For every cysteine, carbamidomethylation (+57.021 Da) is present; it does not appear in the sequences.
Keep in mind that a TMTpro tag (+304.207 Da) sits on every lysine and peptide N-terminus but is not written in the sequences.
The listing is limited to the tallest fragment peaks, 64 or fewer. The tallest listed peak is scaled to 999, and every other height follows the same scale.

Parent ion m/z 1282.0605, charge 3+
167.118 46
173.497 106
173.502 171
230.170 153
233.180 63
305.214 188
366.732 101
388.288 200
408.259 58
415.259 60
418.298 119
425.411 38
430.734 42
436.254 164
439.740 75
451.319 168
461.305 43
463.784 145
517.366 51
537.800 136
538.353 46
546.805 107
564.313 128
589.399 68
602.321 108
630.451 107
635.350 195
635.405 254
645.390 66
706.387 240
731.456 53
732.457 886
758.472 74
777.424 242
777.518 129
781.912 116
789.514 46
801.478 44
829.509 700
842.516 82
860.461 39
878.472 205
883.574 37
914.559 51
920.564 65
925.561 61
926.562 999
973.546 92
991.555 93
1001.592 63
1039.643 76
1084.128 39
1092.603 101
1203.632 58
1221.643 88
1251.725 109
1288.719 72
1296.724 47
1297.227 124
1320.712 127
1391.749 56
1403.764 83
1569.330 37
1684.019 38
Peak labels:
mz,ion
451.32,y1+
538.35,y2+
635.41,y3+
732.46,y4+
366.73,y4++
829.51,y5+
415.26,y5++
926.56,y6+
463.78,y6++
1039.64,y7+
1251.73,y9+
1684.02,y10+
842.52,y10++
920.56,y12++
436.25,b1+
564.31,b2+
635.35,b3+
706.39,b4+
777.42,b5+
878.47,b6+
991.56,b7+
1092.60,b8+
1221.64,b9+
1320.71,b10+
1391.75,b11+
1297.23,b20++
860.46,b6-H2O+
973.55,b7-H2O+
1203.63,b9-H2O+
1288.72,b20-NH3++
408.26,a1+
589.40,internal GVK
645.39,internal KPD
758.47,internal KPDL
305.21,whole tag
Peptide matches:
1. MQAAATLTEVANGIESLGVKPDLPPPPSK - 0.99
Chemical formula: C153[13C]21H290N36[15N]6O51S
Theoretical neutral mass: 3843.1637 Da
Mass error: -1.1 ppm
Bonds covered: 21 of 28
Neutral mass: 3843.160 Da
Residues the ladder does not order: N12-L17, G18-V19, P21-D22

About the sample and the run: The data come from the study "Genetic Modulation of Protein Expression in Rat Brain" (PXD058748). The sample was taken from Rattus norvegicus. Protease for the digest: trypsin. The fragmentation method was HCD, and the measurements were made on Orbitrap Fusion.